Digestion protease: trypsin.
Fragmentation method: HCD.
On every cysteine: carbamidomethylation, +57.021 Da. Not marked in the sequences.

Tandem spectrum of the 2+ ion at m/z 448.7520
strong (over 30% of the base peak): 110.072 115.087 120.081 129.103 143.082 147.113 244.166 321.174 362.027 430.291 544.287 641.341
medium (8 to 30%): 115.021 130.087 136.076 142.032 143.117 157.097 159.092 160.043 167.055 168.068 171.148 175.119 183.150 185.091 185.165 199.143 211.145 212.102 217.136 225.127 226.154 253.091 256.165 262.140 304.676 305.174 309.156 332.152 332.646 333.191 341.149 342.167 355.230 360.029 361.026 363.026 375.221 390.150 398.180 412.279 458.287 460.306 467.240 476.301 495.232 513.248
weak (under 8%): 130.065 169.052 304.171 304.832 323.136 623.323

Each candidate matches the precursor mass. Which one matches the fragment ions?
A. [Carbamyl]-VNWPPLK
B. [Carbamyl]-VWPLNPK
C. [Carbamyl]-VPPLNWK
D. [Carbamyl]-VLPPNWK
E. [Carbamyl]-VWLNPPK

D.

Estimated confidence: secure
Peak annotations:
a1: 115.087
y1-H2O: 129.103
y1-NH3: 130.087
b1: 143.082
y1: 147.113
W immonium: 159.092
b2: 256.165
internal-PPN: 309.156
y5^2: 321.174
y2: 333.191
internal-PNW: 398.180
internal-PPNW: 495.232
y4: 544.287
y5: 641.341